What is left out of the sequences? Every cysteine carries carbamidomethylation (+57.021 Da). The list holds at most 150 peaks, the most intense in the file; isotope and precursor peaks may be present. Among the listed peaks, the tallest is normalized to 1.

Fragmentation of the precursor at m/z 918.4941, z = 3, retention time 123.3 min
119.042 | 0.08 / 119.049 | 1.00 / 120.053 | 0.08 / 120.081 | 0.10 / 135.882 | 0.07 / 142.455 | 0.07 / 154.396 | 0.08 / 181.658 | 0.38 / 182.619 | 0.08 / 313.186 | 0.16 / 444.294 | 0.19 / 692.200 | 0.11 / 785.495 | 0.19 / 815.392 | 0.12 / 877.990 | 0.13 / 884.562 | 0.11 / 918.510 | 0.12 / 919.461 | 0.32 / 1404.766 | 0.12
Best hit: QALPPGSGGPVFGALDGGYQVLLDGLVR
Probability correct: 0.60
Also possible: none found
Ions assigned: {"120.081": "immonium F", "313.186": "b(3)", "444.294": "y(4)", "785.495": "y(7)", "884.562": "y(8)", "1404.766": "y(13)"}

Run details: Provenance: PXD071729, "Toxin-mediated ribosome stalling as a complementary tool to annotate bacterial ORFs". Biological source: Mycobacterium tuberculosis H37Rv. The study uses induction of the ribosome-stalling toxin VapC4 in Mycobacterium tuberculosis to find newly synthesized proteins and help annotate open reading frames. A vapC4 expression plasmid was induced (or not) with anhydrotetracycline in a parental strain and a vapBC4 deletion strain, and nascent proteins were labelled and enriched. The digest was prepared with trypsin. Instrument for these spectra: Orbitrap Eclipse.